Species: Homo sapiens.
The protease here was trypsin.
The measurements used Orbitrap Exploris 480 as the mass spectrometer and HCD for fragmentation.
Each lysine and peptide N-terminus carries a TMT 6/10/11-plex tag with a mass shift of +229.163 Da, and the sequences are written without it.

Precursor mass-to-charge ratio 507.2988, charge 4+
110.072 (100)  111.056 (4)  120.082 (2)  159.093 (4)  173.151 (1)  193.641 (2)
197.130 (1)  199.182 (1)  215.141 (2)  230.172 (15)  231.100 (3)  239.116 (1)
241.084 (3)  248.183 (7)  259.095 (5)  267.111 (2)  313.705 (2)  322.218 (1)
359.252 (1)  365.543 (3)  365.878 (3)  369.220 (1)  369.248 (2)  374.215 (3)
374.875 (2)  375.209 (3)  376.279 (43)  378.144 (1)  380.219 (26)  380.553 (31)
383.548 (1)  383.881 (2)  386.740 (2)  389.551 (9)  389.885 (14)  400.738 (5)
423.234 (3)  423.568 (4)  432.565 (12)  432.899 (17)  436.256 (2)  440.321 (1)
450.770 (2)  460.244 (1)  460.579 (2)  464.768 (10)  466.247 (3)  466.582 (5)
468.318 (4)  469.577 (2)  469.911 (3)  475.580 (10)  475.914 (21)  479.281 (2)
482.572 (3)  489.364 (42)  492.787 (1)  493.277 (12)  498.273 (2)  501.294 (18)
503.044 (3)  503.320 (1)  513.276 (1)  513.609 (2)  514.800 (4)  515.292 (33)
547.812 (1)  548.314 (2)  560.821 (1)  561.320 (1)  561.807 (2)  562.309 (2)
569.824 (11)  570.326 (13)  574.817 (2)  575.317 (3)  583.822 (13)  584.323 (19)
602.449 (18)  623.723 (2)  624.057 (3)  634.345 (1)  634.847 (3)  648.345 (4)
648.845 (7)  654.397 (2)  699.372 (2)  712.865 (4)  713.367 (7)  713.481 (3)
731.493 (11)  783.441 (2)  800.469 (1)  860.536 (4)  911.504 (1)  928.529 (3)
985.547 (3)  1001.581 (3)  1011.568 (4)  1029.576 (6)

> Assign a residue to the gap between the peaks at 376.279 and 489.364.
Subtraction gives 113.085, which matches the residue mass of leucine or isoleucine (L/I) (113.084).

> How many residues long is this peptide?
13 amino acid residues.

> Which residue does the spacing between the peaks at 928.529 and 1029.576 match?
That is a gap of 101.047, so it matches threonine (T) (residue mass 101.048).

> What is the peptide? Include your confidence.
1. RVWEAGTHEELLK | 0.99

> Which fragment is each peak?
{"110.072": "imm H", "376.279": "y1", "489.364": "y2", "515.292": "b7^2", "584.323": "b8^2 iso1", "602.449": "y3", "432.899": "b9^3 iso1", "230.172": "intact tag", "583.822": "b8^2", "570.326": "y8-NH3^2 iso1", "432.565": "b9^3", "731.493": "y4", "569.824": "y8-NH3^2", "464.768": "b6^2", "475.580": "b10^3", "389.551": "b8^3", "1029.576": "b7", "259.095": "int(EE)", "400.738": "b4^2", "860.536": "y5", "159.093": "imm W", "468.318": "b2-NH3", "648.345": "b9^2", "712.865": "b10^2", "1011.568": "b7-H2O", "1001.581": "a7", "713.481": "y4-H2O", "231.100": "int(EE-CO)", "928.529": "b6", "503.044": "parent-NH3^4", "241.084": "int(EE-H2O)", "783.441": "b4-NH3", "436.256": "b5^2", "193.641": "b1^2", "654.397": "b3-NH3", "267.111": "int(HE)", "574.817": "b8-H2O^2", "513.609": "b11^3 iso1", "513.276": "b11^3", "359.252": "y1-NH3", "239.116": "int(TH)", "911.504": "b6-NH3", "800.469": "b4"}

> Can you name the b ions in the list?
b1, b4, b5, b6, b7, b8, b9, b10 and b11.

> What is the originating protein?
Mitochondrial potassium channel ATP-binding subunit (ABCB8, Q9NUT2), residues 686 to 698.

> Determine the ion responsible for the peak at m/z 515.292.
m/z 515.292 = b7^2; the first 7 residues (RVWEAGT), charge 2+.

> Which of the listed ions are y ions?
y1, y2, y3, y4 and y5.